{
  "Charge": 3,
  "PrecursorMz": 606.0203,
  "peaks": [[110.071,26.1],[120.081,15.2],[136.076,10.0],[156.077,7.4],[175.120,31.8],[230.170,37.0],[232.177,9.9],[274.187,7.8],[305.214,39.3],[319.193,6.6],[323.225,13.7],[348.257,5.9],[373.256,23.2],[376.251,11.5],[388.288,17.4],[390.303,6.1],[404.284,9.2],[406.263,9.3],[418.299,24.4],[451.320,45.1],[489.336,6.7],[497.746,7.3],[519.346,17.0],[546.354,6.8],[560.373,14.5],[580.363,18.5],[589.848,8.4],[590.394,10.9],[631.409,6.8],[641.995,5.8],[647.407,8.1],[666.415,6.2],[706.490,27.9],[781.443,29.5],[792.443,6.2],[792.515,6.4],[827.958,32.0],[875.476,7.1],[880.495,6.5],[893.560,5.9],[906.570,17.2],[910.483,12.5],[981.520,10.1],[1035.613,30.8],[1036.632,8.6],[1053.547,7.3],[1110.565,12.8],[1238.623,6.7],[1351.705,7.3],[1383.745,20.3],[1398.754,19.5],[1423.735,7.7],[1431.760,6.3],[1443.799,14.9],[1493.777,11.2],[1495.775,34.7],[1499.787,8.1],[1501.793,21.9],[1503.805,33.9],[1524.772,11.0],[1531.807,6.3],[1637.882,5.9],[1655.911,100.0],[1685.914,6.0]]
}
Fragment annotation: 120.081 -> imm F; 305.214 -> cleaved tag; 390.303 -> a1; 418.299 -> b1; 451.320 -> y1; 519.346 -> b2; 590.394 -> y2-NH3; 666.415 -> b3; 706.490 -> y3; 781.443 -> b4; 906.570 -> y5; 910.483 -> b5; 981.520 -> b6; 1035.613 -> y6; 1110.565 -> b7; 1398.754 -> y9
Sequence: [TMTpro]-LTFDEAEVRK[TMTpro] (0.99)
PTMs: a TMTpro tag on the N-terminus and a TMTpro tag on K10 | Calculated monoisotopic mass: 1815.0387 Da | Matched intensity: 32% | Backbone bonds with an ion: 8 of 9 | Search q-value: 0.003 | From protein: Vinculin (Vcl, Q64727) | Measured neutral mass: 1815.039 Da | Residues the ladder does not order: V8-R9

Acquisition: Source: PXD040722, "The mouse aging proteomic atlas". The sample derives from Mus musculus. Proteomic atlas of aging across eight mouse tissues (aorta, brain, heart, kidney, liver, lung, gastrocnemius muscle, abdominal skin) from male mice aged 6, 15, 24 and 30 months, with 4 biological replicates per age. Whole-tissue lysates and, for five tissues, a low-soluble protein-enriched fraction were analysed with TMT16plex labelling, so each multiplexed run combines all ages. Experimental condition: strain: C57BL/6J; genotype: wild type; mixed in run: ages 6, 15, 24 and 30 months. Digestion: trypsin. The mass spectrometer used for acquisition was Orbitrap Fusion Lumos.